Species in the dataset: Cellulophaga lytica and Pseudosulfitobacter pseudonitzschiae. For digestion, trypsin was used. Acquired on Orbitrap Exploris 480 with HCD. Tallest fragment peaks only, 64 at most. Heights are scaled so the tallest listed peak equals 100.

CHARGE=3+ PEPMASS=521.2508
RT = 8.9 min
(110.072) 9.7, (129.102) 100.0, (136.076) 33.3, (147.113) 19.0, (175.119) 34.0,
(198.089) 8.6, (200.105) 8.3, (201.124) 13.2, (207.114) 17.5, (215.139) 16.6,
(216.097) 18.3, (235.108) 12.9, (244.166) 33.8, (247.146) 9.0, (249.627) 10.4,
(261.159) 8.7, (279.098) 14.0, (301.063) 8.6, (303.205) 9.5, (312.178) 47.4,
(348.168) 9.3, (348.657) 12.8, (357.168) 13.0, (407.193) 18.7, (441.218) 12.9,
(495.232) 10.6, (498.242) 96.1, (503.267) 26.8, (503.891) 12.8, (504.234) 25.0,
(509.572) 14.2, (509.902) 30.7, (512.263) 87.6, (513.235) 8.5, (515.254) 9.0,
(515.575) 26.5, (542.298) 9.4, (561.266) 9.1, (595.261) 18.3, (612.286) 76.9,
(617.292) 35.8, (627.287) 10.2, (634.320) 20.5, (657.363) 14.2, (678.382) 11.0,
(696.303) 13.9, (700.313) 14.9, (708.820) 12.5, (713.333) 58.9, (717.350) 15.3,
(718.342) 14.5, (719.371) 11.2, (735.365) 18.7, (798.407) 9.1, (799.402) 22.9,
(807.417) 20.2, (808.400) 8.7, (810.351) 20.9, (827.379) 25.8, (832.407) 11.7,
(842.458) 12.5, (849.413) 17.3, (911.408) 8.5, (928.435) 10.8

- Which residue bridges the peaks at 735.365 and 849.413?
  The difference is 114.048, which corresponds to asparagine (N), residue mass 114.043.

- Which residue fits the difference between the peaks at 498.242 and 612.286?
  They sit 114.044 apart, and that matches asparagine (N) (residue mass 114.043).

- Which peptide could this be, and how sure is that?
  KYDLNTNTNGEHR
Confidence: 99%

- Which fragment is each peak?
  498.242 (y4); 612.286 (y5); 713.333 (y6); 312.178 (y2); 617.292 (b5-NH3); 175.119 (y1); 136.076 (imm(Y)); 515.575 (parent-NH3^3); 827.379 (y7); 810.351 (y7-NH3); 634.320 (b5); 735.365 (b6); 407.193 (b3); 216.097 (internal-NT); 595.261 (y5-NH3); 849.413 (b7); 717.350 (b6-H2O); 718.342 (b6-NH3); 279.098 (internal-YD); 696.303 (y6-NH3); 357.168 (y6^2); 441.218 (y3); 348.657 (y6-NH3^2); 708.820 (y12-NH3^2); 928.435 (y8); 249.627 (y4^2); 627.287 (y11-NH3^2); 110.072 (imm(H)); 348.168 (y6-H2O^2); 561.266 (b10^2); 515.254 (parent-H2O^3); 198.089 (internal-NT-H2O); 911.408 (y8-NH3)

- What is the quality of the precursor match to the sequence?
  Theoretical m/z = 521.2500, thus error = +1.6 ppm.

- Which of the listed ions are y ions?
  y1, y2, y3, y4, y5, y6, y7 and y8.

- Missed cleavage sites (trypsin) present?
  Missed after K1; count 1.